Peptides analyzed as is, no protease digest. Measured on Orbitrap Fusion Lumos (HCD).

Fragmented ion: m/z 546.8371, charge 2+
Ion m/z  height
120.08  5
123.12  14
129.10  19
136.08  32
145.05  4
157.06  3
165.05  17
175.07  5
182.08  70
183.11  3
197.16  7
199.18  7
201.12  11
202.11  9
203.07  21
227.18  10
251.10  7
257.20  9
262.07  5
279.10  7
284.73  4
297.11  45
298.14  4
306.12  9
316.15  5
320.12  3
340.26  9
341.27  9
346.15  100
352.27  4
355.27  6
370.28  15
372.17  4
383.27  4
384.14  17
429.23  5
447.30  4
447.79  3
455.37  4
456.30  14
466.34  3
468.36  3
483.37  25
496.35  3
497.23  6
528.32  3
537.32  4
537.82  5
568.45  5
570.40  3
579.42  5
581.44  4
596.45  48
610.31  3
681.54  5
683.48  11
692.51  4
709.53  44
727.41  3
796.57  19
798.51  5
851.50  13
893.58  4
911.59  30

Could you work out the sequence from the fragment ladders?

In neutral form, the 2+ precursor at m/z 546.8371 has a mass of 1091.660 Da.

From a start of water plus a proton (19.018), the y ions read from the C-terminal end:
y1 182.08: +163.06 = Y
y2 297.11: +115.03 = D
y3 384.14: +87.03 = S
y4 497.23: +113.09 = L/I
y5 610.31: +113.08 = L/I
From the last y ion up to MH+: 482.36 = a gap, left open

b ladder as read from the N-terminus, with a proton (1.007) as the base:
b2 257.20: +256.19 = tentatively K + K
b3 370.28: +113.08 = L/I
b4 483.37: +113.09 = L/I
b5 596.45: +113.08 = L/I
b6 709.53: +113.08 = L/I
b7 796.57: +87.04 = S
b8 911.59: +115.02 = D
From: last b ion; to: whole peptide (MH+ - H2O); difference: 163.07 = Y

These singly charged ions give only part of the sequence: [gap 256.19]LLLLSDY. Read L as L or I.

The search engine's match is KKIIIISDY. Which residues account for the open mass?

256.19 = KK (calculated 256.190)
Total: 1091.659 Da calculated, 1091.660 Da from the precursor.

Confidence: 99%
Assigned peaks: 136.08 imm(Y) | 175.07 int. SD-CO | 182.08 y1 | 183.11 int. IS-H2O | 199.18 int. II-CO | 201.12 int. IS | 203.07 int. SD | 227.18 int. II | 257.20 b2 | 279.10 y2-H2O | 297.11 y2 | 298.14 int. ISD-H2O | 316.15 int. ISD | 340.26 int. III | 352.27 b3-H2O | 355.27 b6^2 | 370.28 b3 | 384.14 y3 | 429.23 int. IISD | 447.30 b8-H2O^2 | 447.79 b8-NH3^2 | 455.37 a4 | 456.30 b8^2 | 466.34 b4-NH3 | 468.36 int. KIII | 483.37 b4 | 497.23 y4 | 568.45 a5 | 579.42 b5-NH3 | 596.45 b5 | 610.31 y5 | 681.54 a6 | 692.51 b6-NH3 | 709.53 b6 | 796.57 b7 | 893.58 b8-H2O | 911.59 b8